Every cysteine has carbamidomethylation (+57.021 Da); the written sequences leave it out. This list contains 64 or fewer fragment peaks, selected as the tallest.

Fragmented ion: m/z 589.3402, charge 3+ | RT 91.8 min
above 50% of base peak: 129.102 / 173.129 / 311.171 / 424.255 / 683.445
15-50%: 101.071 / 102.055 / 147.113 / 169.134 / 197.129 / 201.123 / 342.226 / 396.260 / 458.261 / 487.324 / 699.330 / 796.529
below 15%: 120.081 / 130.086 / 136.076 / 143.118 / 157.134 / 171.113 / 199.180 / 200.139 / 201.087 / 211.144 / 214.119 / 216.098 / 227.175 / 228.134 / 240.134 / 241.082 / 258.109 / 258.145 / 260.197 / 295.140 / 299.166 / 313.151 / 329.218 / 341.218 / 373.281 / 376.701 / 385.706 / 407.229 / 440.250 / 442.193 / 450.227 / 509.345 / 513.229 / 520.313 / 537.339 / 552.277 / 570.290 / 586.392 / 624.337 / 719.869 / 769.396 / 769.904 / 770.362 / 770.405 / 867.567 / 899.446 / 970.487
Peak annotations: 147.11 y_1 +K; 260.20 y_2 +L; 373.28 y_3 +L; 487.32 y_4 +N; 586.39 y_5 +V; 683.45 y_6 +P; 342.23 y_6²⁺; 796.53 y_7 +L; 867.57 y_8 +A; 201.12 b_2 +SL; 329.22 b_3 +K; 458.26 b_4 +E; 770.41 b_7 +PSQ; 385.71 b_7²⁺; 899.45 b_8 +E; 450.23 b_8²⁺; 970.49 b_9 +A; 129.10 y_1-H2O; 130.09 y_1-NH3; 440.25 b_4-H2O; 624.34 b_6-H2O; 376.70 b_7-H2O²⁺; 173.13 a_2; 169.13 internal PV-CO; 197.13 internal PV; 199.18 internal LL-CO; 200.14 internal NL-CO; 201.09 internal EA; 211.14 internal LP; 214.12 internal VN; 216.10 internal SQ; 227.18 internal LL; 228.13 internal NL; 240.13 internal KE-H2O; 258.11 internal QE; 258.15 internal KE; 295.14 internal PSQ-H2O; 311.17 internal PVN; 313.15 internal PSQ; 341.22 internal NLL; 424.26 internal LPVN; 442.19 internal EPSQ; 513.23 internal PSQEA; 537.34 internal PVNLL; 101.07 imm. Q; 102.06 imm. E
First choice: SLKEPSQEALPVNLLK
Certainty: confident
Modifications: none; Elemental formula: C79H136N20O25; Monoisotopic mass: 1764.9985 Da; Error: +0.1 ppm; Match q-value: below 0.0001; Protein match: Potassium channel tetramerisation domain containing 14 (Kctd14, A0A0U1RNG7); Protein positions: 41-56; Taxon: Mus musculus; Neutral mass: 1764.999 Da

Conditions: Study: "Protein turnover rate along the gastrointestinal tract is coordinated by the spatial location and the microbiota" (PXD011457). Sample origin: Mus musculus. The study measures protein turnover and expression of intestinal epithelial cell proteins in mice by in vivo stable isotope labelling over time. Five intestinal segments are compared, and germ-free mice are compared with conventionally raised mice. Conditions of this sample: fraction: SAX fraction pH 11. The proteins had been digested by trypsin. Fragment ions were generated by HCD.